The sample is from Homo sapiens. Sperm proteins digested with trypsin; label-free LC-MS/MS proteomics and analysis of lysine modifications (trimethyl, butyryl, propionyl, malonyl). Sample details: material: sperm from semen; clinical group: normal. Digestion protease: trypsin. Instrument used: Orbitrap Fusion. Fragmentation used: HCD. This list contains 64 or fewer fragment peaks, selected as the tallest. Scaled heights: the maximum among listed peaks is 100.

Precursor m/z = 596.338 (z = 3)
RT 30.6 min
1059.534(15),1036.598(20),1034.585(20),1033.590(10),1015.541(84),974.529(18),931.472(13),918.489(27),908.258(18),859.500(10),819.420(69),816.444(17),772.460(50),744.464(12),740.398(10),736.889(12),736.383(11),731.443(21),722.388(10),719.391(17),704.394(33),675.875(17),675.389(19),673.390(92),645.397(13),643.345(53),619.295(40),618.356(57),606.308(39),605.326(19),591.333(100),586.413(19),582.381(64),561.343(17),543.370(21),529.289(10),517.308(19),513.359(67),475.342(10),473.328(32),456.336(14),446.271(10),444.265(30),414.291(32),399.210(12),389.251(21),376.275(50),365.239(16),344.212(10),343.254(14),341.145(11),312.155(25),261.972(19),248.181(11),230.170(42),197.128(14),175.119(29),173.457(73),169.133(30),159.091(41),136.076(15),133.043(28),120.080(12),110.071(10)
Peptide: [TMT6plex]-ALVC[Carbamidomethyl]VPVDVTDTLR (confident)
PTMs: a TMT 6/10/11-plex tag on the N-terminus and carbamidomethylation on C4
Formula: C75[13C]4H136N19[15N]O24S
Theoretical neutral mass: 1785.9862 Da
Matched intensity: 36%
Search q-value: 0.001
Organism: Homo sapiens
Precursor neutral mass: 1785.992 Da
Interpreted peaks: 673.390 b4, 1015.541 y9, 819.420 y7, 513.359 b3, 772.460 b5, 230.170 cleaved tag, 704.394 y6, 414.291 b2, 175.119 y1, 133.043 immonium C(cam), 918.489 y8, 312.155 int(PVD), 389.251 y3, 605.326 y5, 645.397 a4, 744.464 a5
Further peaks fit a co-eluting peptide: [TMT6plex]-VDFPQDQLTALTGR (3+, m/z 597.33): 444.265 b2, 446.271 y4, 517.308 y5, 591.333 b3, 618.356 y6, 731.443 y7, 816.444 b5, 859.500 y8, 931.472 b6, 974.529 y9, 1059.534 b7